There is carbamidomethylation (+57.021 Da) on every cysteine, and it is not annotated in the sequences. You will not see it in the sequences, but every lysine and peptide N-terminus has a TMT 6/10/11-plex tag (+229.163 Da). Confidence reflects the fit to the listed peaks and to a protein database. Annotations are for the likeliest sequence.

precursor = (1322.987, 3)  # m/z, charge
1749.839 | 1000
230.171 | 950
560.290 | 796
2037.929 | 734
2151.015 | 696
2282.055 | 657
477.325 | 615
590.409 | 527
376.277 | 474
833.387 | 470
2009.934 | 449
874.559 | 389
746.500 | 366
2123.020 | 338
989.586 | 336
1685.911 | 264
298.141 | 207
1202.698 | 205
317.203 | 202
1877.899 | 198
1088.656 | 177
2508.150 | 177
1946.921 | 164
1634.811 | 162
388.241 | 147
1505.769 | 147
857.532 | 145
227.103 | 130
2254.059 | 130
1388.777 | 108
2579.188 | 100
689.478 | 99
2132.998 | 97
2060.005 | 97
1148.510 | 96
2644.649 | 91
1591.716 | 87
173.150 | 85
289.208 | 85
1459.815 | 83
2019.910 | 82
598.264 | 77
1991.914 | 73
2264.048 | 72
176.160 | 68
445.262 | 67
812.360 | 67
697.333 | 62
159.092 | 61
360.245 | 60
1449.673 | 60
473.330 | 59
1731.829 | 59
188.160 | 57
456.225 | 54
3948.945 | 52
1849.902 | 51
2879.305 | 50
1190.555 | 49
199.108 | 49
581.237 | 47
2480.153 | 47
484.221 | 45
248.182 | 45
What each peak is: y(1)+ (376.277) | y(2)+ (477.325) | y(3)+ (590.409) | y(4)+ (689.478) | y(5)+ (746.500) | y(6)+ (874.559) | y(7)+ (989.586) | y(8)+ (1088.656) | y(9)+ (1202.698) | y(10)+ (1388.777) | y(11)+ (1459.815) | y(13)+ (1685.911) | b(1)+ (317.203) | b(2)+ (388.241) | b(3)+ (445.262) | b(4)+ (560.290) | b(7)+ (833.387) | b(9)+ (1148.510) | b(10)+ (1505.769) | b(11)+ (1634.811) | b(12)+ (1749.839) | b(13)+ (1877.899) | b(14)+ (2037.929) | b(15)+ (2151.015) | b(16)+ (2282.055) | b(18)+ (2508.150) | b(19)+ (2579.188) | b(21)+ (2879.305) | y(6)-NH3+ (857.532) | b(12)-H2O+ (1731.829) | b(14)-H2O+ (2019.910) | b(15)-H2O+ (2132.998) | b(16)-H2O+ (2264.048) | a(1)+ (289.208) | a(2)+ (360.245) | a(13)+ (1849.902) | a(14)+ (2009.934) | a(15)+ (2123.020) | a(16)+ (2254.059) | a(18)+ (2480.153) | int PE-CO (199.108) | int PE (227.103) | int PEA (298.141) | int PEAW (484.221) | int PEAWN (598.264) | int PEAWNV (697.333) | imm. W (159.092) | intact tag (230.171)
Rank 1: SAGDGTDWEKEDQCLMPEAWNVDQGVITK, probability 99%
PTMs: only the fixed ones; Explained intensity: 92%; Bond coverage: 24 of 28; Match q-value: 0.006; Protein match: Striatin (STRN, O43815); Residues: 303-331; Organism: Homo sapiens

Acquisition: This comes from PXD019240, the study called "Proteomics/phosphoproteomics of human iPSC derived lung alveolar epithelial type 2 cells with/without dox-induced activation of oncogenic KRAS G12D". This one is from Homo sapiens. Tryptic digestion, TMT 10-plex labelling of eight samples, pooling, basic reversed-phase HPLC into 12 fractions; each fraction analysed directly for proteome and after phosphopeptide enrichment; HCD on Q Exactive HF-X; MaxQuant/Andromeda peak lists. Sample conditions: strain: iPSC line with NKX2-1 GFP and SFTPC tdTomato reporters; material: iPSC-derived alveolar epithelial type 2 cells; genotype: doxycycline-inducible KRAS G12D in AAVS1; extract: whole proteome; tmt mix: doxycycline vs vehicle. Protease for the digest: trypsin. MS used: Q Exactive HF-X. Fragment m/z values are singly charged equivalents where a charge could be assigned, and as recorded otherwise.